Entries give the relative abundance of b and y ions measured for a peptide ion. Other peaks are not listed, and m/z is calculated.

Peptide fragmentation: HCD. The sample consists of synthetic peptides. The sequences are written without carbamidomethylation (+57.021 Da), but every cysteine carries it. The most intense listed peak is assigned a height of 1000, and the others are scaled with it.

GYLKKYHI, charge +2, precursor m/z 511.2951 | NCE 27
132.102 <242> y1
221.092 <341> b2
269.161 <209> y2
334.176 <55> b3
344.711 <55> y5²⁺
401.253 <330> y6²⁺
432.224 <132> y3
445.748 <1000> b7²⁺
482.784 <66> y7²⁺
560.319 <242> y4
590.366 <77> b5
688.414 <483> y5
753.429 <99> b6
801.498 <264> y6

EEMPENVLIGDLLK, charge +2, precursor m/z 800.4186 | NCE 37
147.113 <220> y1
259.092 <1000> b2
260.197 <220> y2
373.281 <200> y3
390.133 <30> b3
488.308 <90> y4
545.329 <660> y5
605.856 <120> y11²⁺
658.413 <520> y6
771.497 <630> y7
870.566 <170> y8
984.609 <330> y9
1113.651 <200> y10
1210.704 <470> y11
1341.745 <30> y12

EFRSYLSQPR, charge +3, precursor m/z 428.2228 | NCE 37
136.589 <30> y2²⁺
175.119 <270> y1
272.172 <520> y2
400.230 <130> y3
433.219 <70> b3
487.262 <1000> y4
503.775 <30> y8²⁺
520.251 <110> b4
577.309 <40> y9²⁺
600.346 <140> y5
683.315 <170> b5
796.399 <20> b6
850.442 <10> y7
883.431 <10> b7

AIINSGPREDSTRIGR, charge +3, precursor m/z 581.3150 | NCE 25
175.119 <20> y1
185.128 <200> b2
298.213 <40> b3
301.690 <10> y5²⁺
345.206 <1000> y6²⁺
402.720 <220> y7²⁺
593.818 <30> y10²⁺
622.329 <60> y11²⁺
665.845 <90> y12²⁺
699.360 <20> b13²⁺
722.866 <230> y13²⁺
779.408 <400> y14²⁺
784.413 <30> b15²⁺
938.505 <40> b9
1053.532 <290> b10

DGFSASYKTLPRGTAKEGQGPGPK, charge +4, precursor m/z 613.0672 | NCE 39
147.113 <560> y1
173.056 <150> b2
228.134 <110> y5²⁺
244.166 <600> y2
292.164 <140> y6²⁺
301.187 <170> y3
320.124 <150> b3
398.240 <350> y4
407.156 <90> b4
455.261 <460> y5
574.660 <140> y17³⁺
629.015 <60> y18³⁺
640.341 <350> y7
658.025 <120> y19³⁺
681.704 <100> y20³⁺
690.373 <300> y14²⁺
710.715 <180> y21³⁺
746.915 <290> y15²⁺
769.384 <250> y8
797.439 <1000> y16²⁺
861.487 <420> y17²⁺
897.479 <80> y9
943.018 <120> y18²⁺
968.516 <80> y10
986.534 <130> y19²⁺
1065.569 <80> y21²⁺

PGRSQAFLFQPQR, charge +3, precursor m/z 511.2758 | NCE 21
200.619 <118> y3²⁺
299.159 <118> b6²⁺
338.182 <235> y5²⁺
372.693 <706> b7²⁺
394.724 <118> y6²⁺
400.230 <1000> y3
429.235 <882> b8²⁺
502.769 <412> b9²⁺
528.289 <529> y4
566.799 <647> b10²⁺
567.806 <59> y9²⁺
597.310 <177> b6
675.357 <882> y5
744.379 <294> b7
788.441 <294> y6
857.463 <294> b8
1004.531 <59> b9

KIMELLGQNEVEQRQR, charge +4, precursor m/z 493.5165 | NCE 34
175.119 <170> y1
242.186 <20> b2
294.172 <90> y4²⁺
303.178 <40> y2
358.694 <60> y5²⁺
373.227 <30> b3
408.228 <150> y6²⁺
472.749 <130> y7²⁺
502.269 <140> b4
529.771 <480> y8²⁺
593.800 <130> y9²⁺
615.353 <380> b5
622.311 <1000> y10²⁺
678.853 <140> y11²⁺
728.438 <40> b6
735.395 <10> y12²⁺
785.459 <10> b7

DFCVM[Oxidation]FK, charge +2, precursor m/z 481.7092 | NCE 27
147.113 <39> y1
263.103 <156> b2
294.181 <104> y2
350.661 <143> y5²⁺
423.133 <78> b3
424.196 <104> y6²⁺
441.217 <221> y3
540.285 <390> y4
700.316 <1000> y5

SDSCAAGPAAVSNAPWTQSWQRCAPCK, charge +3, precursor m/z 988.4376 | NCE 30
147.113 <20> y1
203.066 <130> b2
290.098 <100> b3
404.196 <430> y3
450.129 <40> b4
475.233 <30> y4
521.166 <140> b5
592.203 <140> b6
596.771 <30> y9²⁺
635.264 <30> y5
649.225 <140> b7
711.324 <70> y11²⁺
791.365 <110> y6
852.890 <240> y13²⁺
888.409 <100> y14²⁺
919.424 <60> y7
945.430 <80> y15²⁺
1038.481 <300> y17²⁺
1073.999 <240> y18²⁺
1105.503 <30> y8
1109.518 <80> y19²⁺
1158.044 <800> y20²⁺
1186.555 <1000> y21²⁺
1192.535 <90> y9
1222.073 <440> y22²⁺
1257.592 <160> y23²⁺
1704.773 <190> y13

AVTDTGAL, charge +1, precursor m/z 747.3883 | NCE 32
132.102 <170> y1
171.113 <1000> b2
203.139 <455> y2
260.160 <216> y3
272.160 <432> b3
361.208 <511> y4
387.187 <420> b4
488.235 <455> b5
545.257 <466> b6
577.283 <273> y6
616.294 <500> b7

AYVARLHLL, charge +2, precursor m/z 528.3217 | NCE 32
132.102 <50> y1
235.108 <450> b2
245.186 <260> y2
334.176 <60> b3
361.737 <20> y6²⁺
382.245 <80> y3
406.232 <800> b7²⁺
411.271 <150> y7²⁺
462.774 <270> b8²⁺
492.803 <180> y8²⁺
495.329 <20> y4
561.314 <190> b5
651.430 <100> y5
674.398 <300> b6
722.467 <650> y6
811.457 <1000> b7
821.536 <990> y7
924.541 <30> b8
984.599 <90> y8